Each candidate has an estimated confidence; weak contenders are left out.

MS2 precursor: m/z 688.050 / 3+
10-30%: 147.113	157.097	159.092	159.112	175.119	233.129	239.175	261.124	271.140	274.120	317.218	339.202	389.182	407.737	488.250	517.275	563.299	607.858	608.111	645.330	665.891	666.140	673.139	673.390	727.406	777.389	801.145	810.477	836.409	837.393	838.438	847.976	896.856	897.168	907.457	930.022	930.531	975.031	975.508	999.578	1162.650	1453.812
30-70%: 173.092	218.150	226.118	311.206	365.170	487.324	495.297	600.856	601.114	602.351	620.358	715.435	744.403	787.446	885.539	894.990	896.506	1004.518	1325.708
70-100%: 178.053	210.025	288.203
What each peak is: 147.113: y1 +K, 218.150: y2 +A, 317.218: y3 +V, 159.112: y3++, 487.324: y5 +GL, 602.351: y6 +D, 715.435: y7 +I, 885.539: y9 +GL, 999.578: y10 +N, 1162.650: y11 +Y, 1325.708: y12 +Y, 1453.812: y13 +K, 727.406: y13++, 847.976: y16++ +GAI, 896.506: y17++ +P, 157.097: b2 +GV, 271.140: b3 +N, 226.118: internal-PGA, 339.202: internal-PGAI
Peptide matches:
1. GVNPGAIKYYNGLIDGLVAK (secure)
Formula: C95H152N24O27; Monoisotopic mass: 2061.1259 Da; Explained intensity: 32%; Residues the ladder does not order: G1-V2, G5-I7, G12-L13, G16-L17

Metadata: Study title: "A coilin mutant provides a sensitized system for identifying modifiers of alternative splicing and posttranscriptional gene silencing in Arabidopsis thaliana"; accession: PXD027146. Derived from Arabidopsis thaliana. Sample details: strain: Col-0; material: seedlings; time: 2 weeks old. Enzyme used for proteolysis: trypsin. The measurements used Q Exactive as the mass spectrometer and HCD for fragmentation.